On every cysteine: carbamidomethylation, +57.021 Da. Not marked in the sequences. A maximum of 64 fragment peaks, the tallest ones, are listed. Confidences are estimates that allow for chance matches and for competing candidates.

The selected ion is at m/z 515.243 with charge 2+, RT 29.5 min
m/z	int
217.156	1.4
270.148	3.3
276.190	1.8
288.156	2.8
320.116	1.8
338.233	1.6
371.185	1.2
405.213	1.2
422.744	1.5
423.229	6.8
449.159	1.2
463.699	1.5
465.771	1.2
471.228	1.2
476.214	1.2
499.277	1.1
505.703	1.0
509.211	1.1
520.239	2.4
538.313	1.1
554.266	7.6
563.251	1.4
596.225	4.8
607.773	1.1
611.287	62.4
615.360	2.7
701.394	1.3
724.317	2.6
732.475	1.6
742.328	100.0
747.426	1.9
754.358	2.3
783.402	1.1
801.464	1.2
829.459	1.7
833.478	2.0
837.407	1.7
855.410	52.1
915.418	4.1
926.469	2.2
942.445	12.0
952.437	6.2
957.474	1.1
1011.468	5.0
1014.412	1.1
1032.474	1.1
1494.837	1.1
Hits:
  SSLMGMFEK (0.99)
Mods: none
Elemental formula: C44H72N10O14S2
Calculated monoisotopic mass: 1028.4671 Da
Share of listed intensity explained: 79%
Protein: Rab GDP dissociation inhibitor (AM587_10009401, W2G5Z9)
Residues: 147-155
Measured neutral mass: 1028.471 Da
Residues the ladder does not order: F7-K9
Ion assignments: 270.148: b3-18 | 288.156: b3 | 405.213: y3-18 | 423.229: y3 | 476.214: b5 | 554.266: y4 | 611.287: y5 | 724.317: y6-18 | 742.328: y6 | 837.407: y7-18 | 855.410: y7 | 942.445: y8

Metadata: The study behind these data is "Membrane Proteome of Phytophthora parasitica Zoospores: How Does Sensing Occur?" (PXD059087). The analysed material came from Phytophthora nicotianae. Sample conditions: material: zoospore flagella membrane fraction; time: zoospore stage; medium: V8 liquid medium, then 2% water agar for 7 days, zoospores released in water; extract: membrane-enriched (Mem-PER), SDS-PAGE gel band in-gel tryptic digest. The protein sample was treated with trypsin for digestion. Instrument for these spectra: timsTOF Pro.